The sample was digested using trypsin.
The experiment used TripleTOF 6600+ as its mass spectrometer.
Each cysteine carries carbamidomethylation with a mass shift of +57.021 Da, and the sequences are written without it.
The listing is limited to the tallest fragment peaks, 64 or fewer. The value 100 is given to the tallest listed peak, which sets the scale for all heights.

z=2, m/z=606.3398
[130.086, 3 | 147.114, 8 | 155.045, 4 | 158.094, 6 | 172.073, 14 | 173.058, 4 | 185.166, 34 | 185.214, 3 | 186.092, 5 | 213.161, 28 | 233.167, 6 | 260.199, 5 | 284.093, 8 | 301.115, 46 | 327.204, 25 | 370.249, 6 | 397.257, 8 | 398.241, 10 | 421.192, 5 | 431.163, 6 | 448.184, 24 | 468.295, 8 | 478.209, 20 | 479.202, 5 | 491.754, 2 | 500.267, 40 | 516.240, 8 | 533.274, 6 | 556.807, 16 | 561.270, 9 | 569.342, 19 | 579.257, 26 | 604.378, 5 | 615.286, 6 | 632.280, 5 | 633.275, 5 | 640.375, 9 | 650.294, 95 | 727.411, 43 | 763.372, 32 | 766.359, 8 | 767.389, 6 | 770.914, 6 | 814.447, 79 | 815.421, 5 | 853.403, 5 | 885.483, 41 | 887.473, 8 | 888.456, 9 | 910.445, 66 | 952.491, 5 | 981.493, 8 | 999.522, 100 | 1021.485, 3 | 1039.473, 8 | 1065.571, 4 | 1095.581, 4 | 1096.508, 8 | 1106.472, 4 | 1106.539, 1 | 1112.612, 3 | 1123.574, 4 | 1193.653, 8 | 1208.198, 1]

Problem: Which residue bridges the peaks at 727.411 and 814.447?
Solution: The gap equals 87.036 and corresponds to serine (S), which has a residue mass of 87.032.

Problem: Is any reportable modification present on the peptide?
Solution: Negative.

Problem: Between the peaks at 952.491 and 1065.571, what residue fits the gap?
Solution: The gap comes to 113.080. The residue that fits is leucine or isoleucine (L/I), residue mass 113.084.

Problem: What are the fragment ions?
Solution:
| m/z | ion |
|---|---|
| 147.114 | y1 |
| 260.199 | y2 |
| 397.257 | y3 |
| 468.295 | y4 |
| 569.342 | y5 |
| 640.375 | y6 |
| 727.411 | y7 |
| 814.447 | y8 |
| 885.483 | y9 |
| 999.522 | y10 |
| 500.267 | y10^2 |
| 1112.612 | y11 |
| 556.807 | y11^2 |
| 213.161 | b2 |
| 327.204 | b3 |
| 398.241 | b4 |
| 815.421 | b9 |
| 952.491 | b10 |
| 1065.571 | b11 |
| 130.086 | y1-17 |
| 491.754 | y10-17^2 |
| 1095.581 | y11-17 |
| 185.166 | a2 |
| 370.249 | a4 |

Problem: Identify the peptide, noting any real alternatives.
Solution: VLNASSATAHLK (confidence 99%)